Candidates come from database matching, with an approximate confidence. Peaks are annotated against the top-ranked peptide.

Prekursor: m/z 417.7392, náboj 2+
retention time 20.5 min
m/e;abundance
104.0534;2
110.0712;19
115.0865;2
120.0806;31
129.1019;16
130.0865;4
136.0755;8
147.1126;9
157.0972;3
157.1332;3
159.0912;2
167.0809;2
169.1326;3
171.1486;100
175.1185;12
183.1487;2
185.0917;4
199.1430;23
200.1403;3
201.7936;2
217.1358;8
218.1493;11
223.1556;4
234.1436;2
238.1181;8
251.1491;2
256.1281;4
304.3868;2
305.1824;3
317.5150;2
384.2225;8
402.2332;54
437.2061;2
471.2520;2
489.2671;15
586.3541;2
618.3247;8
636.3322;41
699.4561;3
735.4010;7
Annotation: F immonium 120.0806, y1-H2O 129.1019, y1-NH3 130.0865, y1 147.1126, int SP-CO 157.0972, int SP-H2O 167.0809, a2 171.1486, int SP 185.0917, b2 199.1430, y2-H2O 200.1403, y2 218.1493, int PSA-H2O 238.1181, int PSA 256.1281, y3 305.1824, y4-H2O 384.2225, y4 402.2332, y5-H2O 471.2520, y5 489.2671, y6-H2O 618.3247, y6 636.3322, y7 735.4010
Potential peptides:
1. VVFSPSAK (prob. 99%)
Mods: none
Molecular formula: C39H63N9O11
Theoretical neutral mass: 833.4647 Da
Precursor error: -1.0 ppm
Explained intensity: 81%
Bond coverage: 7 of 7
Cleavage: one end was not made by the enzyme
Order not fixed by the main ion series: none

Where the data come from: The sample was prepared from Prorocentrum donghaiense. The sample: material: cells (field phytoplankton); setting: coastal sea, dinoflagellate bloom area; extract: tryptic peptides, high-pH reversed-phase fraction. Digestion protease: trypsin. Mass spectrometer Q Exactive HF, fragmentation HCD.